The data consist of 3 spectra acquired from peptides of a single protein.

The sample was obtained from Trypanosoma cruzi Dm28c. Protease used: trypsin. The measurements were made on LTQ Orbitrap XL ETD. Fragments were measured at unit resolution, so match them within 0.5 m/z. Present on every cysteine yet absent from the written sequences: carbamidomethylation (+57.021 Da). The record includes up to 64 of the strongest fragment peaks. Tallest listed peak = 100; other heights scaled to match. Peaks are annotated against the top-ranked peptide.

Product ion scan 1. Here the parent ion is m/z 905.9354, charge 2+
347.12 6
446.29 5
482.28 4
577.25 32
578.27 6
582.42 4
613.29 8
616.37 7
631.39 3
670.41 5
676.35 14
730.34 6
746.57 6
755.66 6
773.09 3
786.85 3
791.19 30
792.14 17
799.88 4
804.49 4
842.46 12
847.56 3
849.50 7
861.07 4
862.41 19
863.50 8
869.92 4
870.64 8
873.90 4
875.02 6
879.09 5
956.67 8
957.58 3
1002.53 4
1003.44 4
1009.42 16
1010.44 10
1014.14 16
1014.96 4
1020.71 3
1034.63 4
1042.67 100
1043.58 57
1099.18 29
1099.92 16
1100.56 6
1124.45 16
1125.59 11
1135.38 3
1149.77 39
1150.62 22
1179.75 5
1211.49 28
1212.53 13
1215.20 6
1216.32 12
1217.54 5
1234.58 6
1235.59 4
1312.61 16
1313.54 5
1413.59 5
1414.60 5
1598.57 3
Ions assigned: {"y3": 347.12, "y4": 446.29, "y5": 577.25, "y6": 676.35, "y7": 791.19, "y8": 862.41, "y9": 1009.42, "y10": 1124.45, "y11": 1211.49, "y12": 1312.61, "y13": 1413.59, "y15": 1598.57, "y15²⁺": 799.88, "b11": 1135.38, "b12": 1234.58, "b5-NH3": 482.28, "b6-H2O": 582.42, "b7-NH3": 670.41, "b10-H2O": 1002.53, "b10-NH3": 1003.44, "y5 isotope": 578.27, "y7 isotope": 792.14, "y8 isotope": 863.50, "y9 isotope": 1010.44, "y10 isotope": 1125.59, "y11 isotope": 1212.53, "b12 isotope": 1235.59, "y12 isotope": 1313.54, "y13 isotope": 1414.60}
Likeliest peptide: VLANTTSDFADVMVDGR (prob. 99%)

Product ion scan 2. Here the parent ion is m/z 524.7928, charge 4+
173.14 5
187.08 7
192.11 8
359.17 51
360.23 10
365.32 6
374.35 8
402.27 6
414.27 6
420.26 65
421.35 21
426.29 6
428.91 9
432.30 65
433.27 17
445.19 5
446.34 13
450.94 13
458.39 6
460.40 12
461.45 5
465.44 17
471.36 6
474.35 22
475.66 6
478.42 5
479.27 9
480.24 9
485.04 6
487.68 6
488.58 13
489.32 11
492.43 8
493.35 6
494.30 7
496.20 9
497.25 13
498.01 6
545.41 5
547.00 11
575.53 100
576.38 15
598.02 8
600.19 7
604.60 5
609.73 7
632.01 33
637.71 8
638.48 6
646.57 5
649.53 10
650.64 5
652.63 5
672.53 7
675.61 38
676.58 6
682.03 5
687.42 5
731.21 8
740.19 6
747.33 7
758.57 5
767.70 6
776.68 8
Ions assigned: {"y3": 359.17, "y4": 446.34, "y5": 545.41, "y8²⁺": 428.91, "y9²⁺": 497.25, "y10²⁺": 547.00, "y11²⁺": 575.53, "y12²⁺": 632.01, "y13²⁺": 675.61, "y13³⁺": 450.94, "b5": 471.36, "b7": 747.33, "b9²⁺": 474.35, "b15²⁺": 776.68, "y3 isotope": 360.23}
Likeliest peptide: GKTPSFESLGVHPTLVSALR (prob. 99%)

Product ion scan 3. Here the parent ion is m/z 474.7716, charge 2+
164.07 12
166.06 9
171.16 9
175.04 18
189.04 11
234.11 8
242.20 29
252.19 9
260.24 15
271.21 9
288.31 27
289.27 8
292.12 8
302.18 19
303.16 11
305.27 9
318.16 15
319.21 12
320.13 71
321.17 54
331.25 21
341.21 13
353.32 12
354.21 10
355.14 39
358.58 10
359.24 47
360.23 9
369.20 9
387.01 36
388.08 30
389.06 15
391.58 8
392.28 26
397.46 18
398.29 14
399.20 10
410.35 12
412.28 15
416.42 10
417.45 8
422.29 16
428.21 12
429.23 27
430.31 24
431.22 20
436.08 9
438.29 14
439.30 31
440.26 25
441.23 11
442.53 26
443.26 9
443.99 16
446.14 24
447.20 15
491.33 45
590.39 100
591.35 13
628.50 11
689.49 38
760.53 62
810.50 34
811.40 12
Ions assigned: {"y2": 234.11, "y4": 392.28, "y5": 491.33, "y6": 590.39, "y7": 689.49, "y8": 760.53, "b2": 189.04, "b3": 260.24, "b4": 359.24, "b7": 628.50, "b2-H2O": 171.16, "b3-H2O": 242.20, "b4-H2O": 341.21, "a4": 331.25, "b4 isotope": 360.23, "y6 isotope": 591.35}
Likeliest peptide: STAVVVASSK (prob. 99%)

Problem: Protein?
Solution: RNA helicase (TCDM_05235, V5BJB5).

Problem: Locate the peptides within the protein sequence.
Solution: GKTPSFESLGVHPTLVSALR (2-21), VLANTTSDFADVMVDGR (34-50), STAVVVASSK (101-110).

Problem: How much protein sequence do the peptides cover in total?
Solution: They cover 47 of 628 residues (7%).